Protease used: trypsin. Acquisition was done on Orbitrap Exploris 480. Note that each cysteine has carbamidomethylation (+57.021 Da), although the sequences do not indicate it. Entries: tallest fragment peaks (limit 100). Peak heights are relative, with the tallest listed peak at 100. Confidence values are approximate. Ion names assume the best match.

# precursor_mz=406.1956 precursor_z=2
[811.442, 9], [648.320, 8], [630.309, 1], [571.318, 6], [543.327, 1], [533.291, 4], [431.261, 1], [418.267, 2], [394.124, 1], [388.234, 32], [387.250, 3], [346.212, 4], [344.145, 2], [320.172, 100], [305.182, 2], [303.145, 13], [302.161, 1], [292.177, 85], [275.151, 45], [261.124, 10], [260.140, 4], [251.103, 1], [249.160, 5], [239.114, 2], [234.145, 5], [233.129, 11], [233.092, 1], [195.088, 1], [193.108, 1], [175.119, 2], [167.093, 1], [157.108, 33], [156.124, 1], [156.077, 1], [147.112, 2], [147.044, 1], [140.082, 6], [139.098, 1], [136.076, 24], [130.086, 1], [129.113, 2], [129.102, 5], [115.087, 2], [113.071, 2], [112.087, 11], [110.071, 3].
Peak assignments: [(147.112, "y1"), (234.145, "y2"), (305.182, "y3"), (418.267, "y4"), (533.291, "y5"), (648.320, "y6"), (394.124, "b3"), (129.102, "y1-H2O"), (130.086, "y1-NH3"), (630.309, "y6-H2O"), (251.103, "a2"), (136.076, "Imm-Y")]
Interpretation: YDDLASK
Estimated probability: 90%
Calculated monoisotopic mass: 810.3759 Da; Mass error: +0.9 ppm; Bonds covered: 6 of 6; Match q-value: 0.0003